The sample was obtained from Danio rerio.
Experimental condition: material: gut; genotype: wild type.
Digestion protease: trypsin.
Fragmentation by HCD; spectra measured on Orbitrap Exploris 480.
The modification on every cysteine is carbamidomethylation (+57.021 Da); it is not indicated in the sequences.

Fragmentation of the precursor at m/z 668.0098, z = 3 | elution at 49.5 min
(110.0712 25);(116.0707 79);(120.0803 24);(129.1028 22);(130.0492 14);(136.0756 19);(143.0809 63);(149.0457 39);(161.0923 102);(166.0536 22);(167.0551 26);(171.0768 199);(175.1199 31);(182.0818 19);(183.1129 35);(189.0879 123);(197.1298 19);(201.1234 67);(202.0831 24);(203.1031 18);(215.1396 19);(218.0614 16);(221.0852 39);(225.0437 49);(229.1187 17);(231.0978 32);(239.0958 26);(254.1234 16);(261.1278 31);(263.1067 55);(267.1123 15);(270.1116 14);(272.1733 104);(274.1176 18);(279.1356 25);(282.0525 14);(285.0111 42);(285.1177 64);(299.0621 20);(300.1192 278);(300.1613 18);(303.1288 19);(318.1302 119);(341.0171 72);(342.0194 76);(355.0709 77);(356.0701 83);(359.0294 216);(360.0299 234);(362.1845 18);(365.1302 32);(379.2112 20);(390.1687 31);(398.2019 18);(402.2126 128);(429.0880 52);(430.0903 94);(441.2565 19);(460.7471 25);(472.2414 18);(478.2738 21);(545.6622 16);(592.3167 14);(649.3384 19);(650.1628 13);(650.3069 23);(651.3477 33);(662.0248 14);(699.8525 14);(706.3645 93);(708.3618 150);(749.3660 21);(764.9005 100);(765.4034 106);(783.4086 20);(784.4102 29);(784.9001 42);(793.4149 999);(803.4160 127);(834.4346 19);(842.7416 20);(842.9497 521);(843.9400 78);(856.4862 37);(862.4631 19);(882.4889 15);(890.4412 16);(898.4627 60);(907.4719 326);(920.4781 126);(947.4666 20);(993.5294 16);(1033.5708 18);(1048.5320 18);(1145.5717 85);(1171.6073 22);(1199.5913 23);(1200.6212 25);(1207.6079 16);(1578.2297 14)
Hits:
1) STEVGLNRPTGSPGGNVGFR | firm
Modifications: none | Formula: C84H136N28O29 | Error: +2.4 ppm | Cleavages seen: 17 of 19 | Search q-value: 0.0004 | Neutral mass: 2001.008 Da | Termini: one end was not made by the enzyme
Fragment assignments:
120.0803,F immonium
161.0923,a2
171.0768,b2-H2O
175.1199,y1
189.0879,b2
201.1234,EV-CO internal
203.1031,TE-CO internal
229.1187,EV internal
231.0978,TE internal
300.1192,b3-H2O
318.1302,b3
362.1845,y3-NH3
379.2112,y3
402.2126,y8^2+
441.2565,GLNR internal
478.2738,y4
592.3167,y5
649.3384,y6
651.3477,y13^2+
699.8525,y14-NH3^2+
706.3645,y7
708.3618,y14^2+
764.9005,y15^2+
765.4034,y15^2+ isotope
784.4102,y16-H2O^2+
784.9001,y16-NH3^2+
793.4149,y16^2+
803.4160,y8
834.4346,y17-NH3^2+
842.9497,y17^2+
890.4412,y9
898.4627,y18-H2O^2+
907.4719,y18^2+
947.4666,y10
1048.5320,y11
1145.5717,y12
1171.6073,a12
1199.5913,b12